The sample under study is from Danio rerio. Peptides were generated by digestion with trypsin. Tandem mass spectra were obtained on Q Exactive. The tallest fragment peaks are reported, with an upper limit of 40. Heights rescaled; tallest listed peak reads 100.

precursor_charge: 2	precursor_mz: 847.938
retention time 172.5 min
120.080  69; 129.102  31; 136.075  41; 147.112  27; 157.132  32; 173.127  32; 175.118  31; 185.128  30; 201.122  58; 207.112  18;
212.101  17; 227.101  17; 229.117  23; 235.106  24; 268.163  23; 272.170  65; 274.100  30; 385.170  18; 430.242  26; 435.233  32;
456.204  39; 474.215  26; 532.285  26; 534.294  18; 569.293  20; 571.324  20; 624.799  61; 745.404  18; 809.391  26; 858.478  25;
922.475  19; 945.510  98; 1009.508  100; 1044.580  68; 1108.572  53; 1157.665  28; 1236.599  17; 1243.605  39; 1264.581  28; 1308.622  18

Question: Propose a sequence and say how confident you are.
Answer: SLSDALVSLQM[Oxidation]VYPR, fairly high, 90%

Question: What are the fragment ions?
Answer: 136.075 [imm. Y]; 157.132 [internal AL-CO]; 173.127 [a2]; 175.118 [y1]; 185.128 [internal AL]; 201.122 [b2]; 272.170 [y2]; 274.100 [internal SDA]; 385.170 [b4-H2O]; 435.233 [y3]; 456.204 [b5-H2O]; 474.215 [b5]; 534.294 [y4]; 569.293 [b6-H2O]; 809.391 [y6]; 858.478 [y7-CH4SO]; 922.475 [y7]; 945.510 [y8-CH4SO]; 1009.508 [y8]; 1044.580 [y9-CH4SO]; 1108.572 [y9]; 1157.665 [y10-CH4SO]; 1243.605 [b12-NH3]

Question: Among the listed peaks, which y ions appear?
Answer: y1, y2, y3, y4, y6, y7, y8 and y9.